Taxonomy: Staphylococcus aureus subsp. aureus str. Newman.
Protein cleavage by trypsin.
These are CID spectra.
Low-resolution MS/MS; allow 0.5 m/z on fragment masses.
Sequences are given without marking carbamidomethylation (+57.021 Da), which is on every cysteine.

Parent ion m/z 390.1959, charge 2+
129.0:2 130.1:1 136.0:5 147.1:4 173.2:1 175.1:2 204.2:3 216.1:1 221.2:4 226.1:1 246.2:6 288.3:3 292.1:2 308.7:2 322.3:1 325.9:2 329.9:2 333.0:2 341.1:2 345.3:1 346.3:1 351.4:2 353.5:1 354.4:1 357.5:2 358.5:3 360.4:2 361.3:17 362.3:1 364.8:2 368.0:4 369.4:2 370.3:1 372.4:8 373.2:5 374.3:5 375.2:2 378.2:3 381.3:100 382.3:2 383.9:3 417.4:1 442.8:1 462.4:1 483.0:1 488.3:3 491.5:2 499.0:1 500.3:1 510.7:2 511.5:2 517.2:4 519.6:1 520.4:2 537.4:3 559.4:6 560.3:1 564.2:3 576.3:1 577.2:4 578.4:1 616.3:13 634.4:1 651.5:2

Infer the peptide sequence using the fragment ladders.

The 2+ precursor ion, m/z 390.1959, has neutral mass 778.377 Da.

y series, read from the C-terminus, beginning at water plus a proton (19.018):
y1 147.1: +128.1 = K/Q
y2 204.2: +57.1 = G
y3 341.1: +136.9 = H
y4 488.3: +147.2 = F
y5 559.4: +71.1 = A
y6 616.3: +56.9 = G
Beyond the last y ion, up to the whole peptide (MH+): 163.1 = Y

YGAFHGK, calculated mass 778.376 Da, is the peptide that was matched. Note that the steps do not separate K from Q.

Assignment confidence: 98%
Peak annotations: 147.1 (y1+), 204.2 (y2+), 221.2 (b2+), 341.1 (y3+), 381.3 (parent-H2O++), 488.3 (y4+), 559.4 (y5+), 560.3 (y5+ iso1), 616.3 (y6+)